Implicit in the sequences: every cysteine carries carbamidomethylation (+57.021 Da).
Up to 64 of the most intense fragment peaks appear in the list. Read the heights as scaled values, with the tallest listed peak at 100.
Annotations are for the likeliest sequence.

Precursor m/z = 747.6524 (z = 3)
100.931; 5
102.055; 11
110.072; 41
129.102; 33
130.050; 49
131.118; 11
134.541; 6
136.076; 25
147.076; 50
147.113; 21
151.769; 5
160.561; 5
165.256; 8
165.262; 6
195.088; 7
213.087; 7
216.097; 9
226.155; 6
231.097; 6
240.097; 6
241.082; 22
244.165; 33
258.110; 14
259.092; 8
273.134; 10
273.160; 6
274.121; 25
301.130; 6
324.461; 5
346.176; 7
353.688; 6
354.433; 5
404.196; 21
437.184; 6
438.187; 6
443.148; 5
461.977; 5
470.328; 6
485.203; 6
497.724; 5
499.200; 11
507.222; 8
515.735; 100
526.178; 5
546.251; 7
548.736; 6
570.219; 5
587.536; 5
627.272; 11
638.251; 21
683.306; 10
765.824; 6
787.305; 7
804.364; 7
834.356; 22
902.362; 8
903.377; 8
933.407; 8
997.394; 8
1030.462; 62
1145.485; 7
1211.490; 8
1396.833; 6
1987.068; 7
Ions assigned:
  102.055 E immonium
  110.072 H immonium
  129.102 y1-H2O
  136.076 Y immonium
  147.113 y1
  195.088 int. HG
  213.087 int. DP
  226.155 y2-H2O
  231.097 int. EE-CO
  241.082 int. EE-H2O
  244.165 y2
  259.092 int. EE
  273.134 int. YH-CO
  274.121 b2
  301.130 int. YH
  404.196 y3
  437.184 b3
  438.187 int. YHH
  499.200 b8(2+)
  507.222 y8-NH3(2+)
  515.735 y8(2+)
  548.736 b9(2+)
  627.272 int. PEERD
  765.824 y13(2+)
  787.305 int. PEERDC
  804.364 y6
  834.356 y14(2+)
  933.407 y7
  997.394 b8
  1030.462 y8
  1145.485 y9
  1211.490 b10
Peptide matches: {"ICYHHGDNVDPEERDCPK": 0.99}
Elemental formula: C92H137N29O33S2; Calculated mass: 2239.9375 Da; Bonds covered: 12 of 17; Precursor neutral mass: 2239.935 Da; Residues whose order the peaks leave open: I1-C2, G6-N8, E13-D15

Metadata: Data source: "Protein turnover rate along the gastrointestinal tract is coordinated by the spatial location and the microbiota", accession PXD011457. organism=Mus musculus. Recorded for this sample: fraction: SAX fraction pH 3. Proteolysis was carried out with trypsin. Peptides were fragmented with HCD.